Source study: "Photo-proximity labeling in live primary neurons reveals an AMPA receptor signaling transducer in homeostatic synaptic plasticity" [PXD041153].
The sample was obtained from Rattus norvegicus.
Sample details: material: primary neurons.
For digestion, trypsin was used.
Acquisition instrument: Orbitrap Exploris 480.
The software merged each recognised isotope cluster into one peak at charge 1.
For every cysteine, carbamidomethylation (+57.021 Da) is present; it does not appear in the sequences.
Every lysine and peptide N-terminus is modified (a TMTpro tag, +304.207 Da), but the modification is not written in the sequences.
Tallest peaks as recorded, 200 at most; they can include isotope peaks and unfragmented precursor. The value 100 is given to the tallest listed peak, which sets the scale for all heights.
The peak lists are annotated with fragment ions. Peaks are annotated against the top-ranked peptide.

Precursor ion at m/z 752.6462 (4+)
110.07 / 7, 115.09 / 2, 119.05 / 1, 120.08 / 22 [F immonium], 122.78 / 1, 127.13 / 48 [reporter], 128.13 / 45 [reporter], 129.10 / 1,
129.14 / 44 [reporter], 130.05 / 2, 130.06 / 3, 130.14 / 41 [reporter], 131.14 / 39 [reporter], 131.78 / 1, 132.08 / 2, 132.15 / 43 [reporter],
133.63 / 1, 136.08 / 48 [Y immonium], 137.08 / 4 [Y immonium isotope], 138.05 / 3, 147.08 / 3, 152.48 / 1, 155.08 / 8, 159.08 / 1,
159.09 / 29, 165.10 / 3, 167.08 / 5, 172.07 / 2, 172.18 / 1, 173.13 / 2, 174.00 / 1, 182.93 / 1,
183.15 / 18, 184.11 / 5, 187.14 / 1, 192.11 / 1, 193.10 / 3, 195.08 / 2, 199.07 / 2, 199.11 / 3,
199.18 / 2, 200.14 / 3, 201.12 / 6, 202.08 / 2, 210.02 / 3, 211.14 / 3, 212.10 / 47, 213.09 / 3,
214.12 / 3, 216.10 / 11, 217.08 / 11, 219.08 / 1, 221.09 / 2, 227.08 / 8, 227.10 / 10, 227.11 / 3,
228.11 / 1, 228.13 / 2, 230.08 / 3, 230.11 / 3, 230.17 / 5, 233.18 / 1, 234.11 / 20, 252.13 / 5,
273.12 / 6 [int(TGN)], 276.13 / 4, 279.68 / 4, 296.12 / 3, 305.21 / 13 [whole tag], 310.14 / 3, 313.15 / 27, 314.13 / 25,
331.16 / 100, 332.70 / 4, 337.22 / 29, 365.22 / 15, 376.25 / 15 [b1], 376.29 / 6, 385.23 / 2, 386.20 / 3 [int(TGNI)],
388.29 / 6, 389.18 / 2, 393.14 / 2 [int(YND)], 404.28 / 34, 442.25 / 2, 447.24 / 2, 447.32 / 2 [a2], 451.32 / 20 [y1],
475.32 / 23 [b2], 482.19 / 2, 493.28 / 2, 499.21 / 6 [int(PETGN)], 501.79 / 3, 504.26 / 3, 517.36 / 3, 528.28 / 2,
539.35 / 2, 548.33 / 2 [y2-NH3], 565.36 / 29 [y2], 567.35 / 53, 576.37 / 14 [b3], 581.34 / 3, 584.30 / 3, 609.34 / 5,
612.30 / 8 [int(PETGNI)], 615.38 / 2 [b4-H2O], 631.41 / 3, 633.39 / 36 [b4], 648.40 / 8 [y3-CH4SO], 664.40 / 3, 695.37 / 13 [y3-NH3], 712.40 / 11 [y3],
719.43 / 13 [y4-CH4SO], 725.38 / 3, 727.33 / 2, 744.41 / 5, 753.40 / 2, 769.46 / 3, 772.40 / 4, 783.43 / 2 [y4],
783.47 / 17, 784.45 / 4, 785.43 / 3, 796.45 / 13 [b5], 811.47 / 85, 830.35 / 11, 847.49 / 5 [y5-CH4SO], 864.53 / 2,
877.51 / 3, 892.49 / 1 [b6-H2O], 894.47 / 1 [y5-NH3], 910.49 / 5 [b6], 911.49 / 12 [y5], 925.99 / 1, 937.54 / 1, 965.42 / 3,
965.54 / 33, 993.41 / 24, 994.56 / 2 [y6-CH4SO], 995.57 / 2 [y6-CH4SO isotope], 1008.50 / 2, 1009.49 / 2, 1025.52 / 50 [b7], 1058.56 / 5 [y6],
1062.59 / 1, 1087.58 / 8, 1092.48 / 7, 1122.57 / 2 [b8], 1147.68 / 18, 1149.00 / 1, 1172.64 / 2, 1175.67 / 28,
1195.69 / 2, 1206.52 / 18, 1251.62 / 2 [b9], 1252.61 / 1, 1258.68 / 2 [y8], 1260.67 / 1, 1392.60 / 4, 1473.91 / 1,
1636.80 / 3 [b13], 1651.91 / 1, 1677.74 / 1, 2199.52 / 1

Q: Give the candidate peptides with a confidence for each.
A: AVTGYNDPETGNIISLFQAM(+15.99)NK (very high, 99%)

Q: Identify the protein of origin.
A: Desmoplakin (Dsp, F1LMV6), residues 2342 to 2363.

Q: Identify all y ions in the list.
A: y1, y2, y3, y4, y5, y6 and y8.

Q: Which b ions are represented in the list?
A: b1, b2, b3, b4, b5, b6, b7, b8, b9 and b13.

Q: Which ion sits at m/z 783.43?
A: mz=783.43; ion=y4; description=the last 4 residues (AMNK), charge 1+